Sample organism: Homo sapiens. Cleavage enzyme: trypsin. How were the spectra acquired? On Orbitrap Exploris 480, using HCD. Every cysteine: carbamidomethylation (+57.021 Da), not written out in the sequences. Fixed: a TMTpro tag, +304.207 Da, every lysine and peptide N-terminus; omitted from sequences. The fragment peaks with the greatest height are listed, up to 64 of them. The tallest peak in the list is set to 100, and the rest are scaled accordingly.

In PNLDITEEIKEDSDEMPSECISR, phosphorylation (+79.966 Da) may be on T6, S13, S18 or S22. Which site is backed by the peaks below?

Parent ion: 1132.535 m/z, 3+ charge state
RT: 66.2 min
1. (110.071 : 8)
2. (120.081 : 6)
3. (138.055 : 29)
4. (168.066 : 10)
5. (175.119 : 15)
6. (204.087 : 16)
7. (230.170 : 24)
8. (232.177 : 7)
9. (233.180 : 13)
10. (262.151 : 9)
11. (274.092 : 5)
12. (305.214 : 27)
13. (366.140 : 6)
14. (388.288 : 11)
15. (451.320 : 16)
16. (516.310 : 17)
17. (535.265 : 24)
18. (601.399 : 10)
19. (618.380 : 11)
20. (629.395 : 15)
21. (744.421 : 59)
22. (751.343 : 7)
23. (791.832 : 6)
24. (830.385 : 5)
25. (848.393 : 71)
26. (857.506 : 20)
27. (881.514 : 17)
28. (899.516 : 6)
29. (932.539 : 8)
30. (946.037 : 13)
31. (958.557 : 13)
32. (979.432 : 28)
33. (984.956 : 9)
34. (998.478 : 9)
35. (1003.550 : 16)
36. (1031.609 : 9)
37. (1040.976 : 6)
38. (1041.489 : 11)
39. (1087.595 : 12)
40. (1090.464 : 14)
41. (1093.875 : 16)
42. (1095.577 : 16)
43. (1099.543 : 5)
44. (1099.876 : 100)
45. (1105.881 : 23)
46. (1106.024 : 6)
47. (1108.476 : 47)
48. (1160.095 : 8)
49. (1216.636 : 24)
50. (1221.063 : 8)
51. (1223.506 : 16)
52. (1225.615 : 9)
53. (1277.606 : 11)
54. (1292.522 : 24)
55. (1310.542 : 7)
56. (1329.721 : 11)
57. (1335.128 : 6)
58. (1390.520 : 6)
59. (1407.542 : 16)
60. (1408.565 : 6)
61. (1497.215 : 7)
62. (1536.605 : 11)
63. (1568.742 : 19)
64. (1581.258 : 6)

A fit to y7+ at 848.393, y8+ at 979.432 and y9+ at 1108.476 is obtained with S13 and not with S18. Agreement with b10++ at 881.514, b12++ at 1003.550 and b8+ at 1216.636 is found for S13 but not for T6. y7+ at 848.393, y8+ at 979.432 and y9+ at 1108.476 can be matched with the modification on S13, but not with it on S22. The site is S13: PNLDITEEIKEDS[+79.9663]DEMPSECISR.

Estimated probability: 99%
Marked peaks: 175.119 = y1+; 262.151 = y2+; 305.214 = tag ion; 516.310 = b2+; 535.265 = y4+; 601.399 = a3+; 629.395 = b3+; 744.421 = b4+; 751.343 = y6+; 830.385 = y7-H2O+; 848.393 = y7+; 857.506 = b5+; 881.514 = b10++; 946.037 = b11++; 958.557 = b6+; 979.432 = y8+; 984.956 = y14-H3PO4++; 1003.550 = b12++; 1041.489 = y15-H3PO4++; 1087.595 = b7+; 1095.577 = b14-H3PO4++; 1099.876 = precursor-H3PO4+++; 1106.024 = y16-H3PO4++; 1108.476 = y9+; 1160.095 = b15-H3PO4++; 1216.636 = b8+; 1221.063 = y18-H3PO4++; 1223.506 = y10+; 1225.615 = b16-H3PO4++; 1277.606 = y19-H3PO4++; 1292.522 = y11-H3PO4+; 1329.721 = b9+; 1407.542 = y12-H3PO4+; 1536.605 = y13-H3PO4+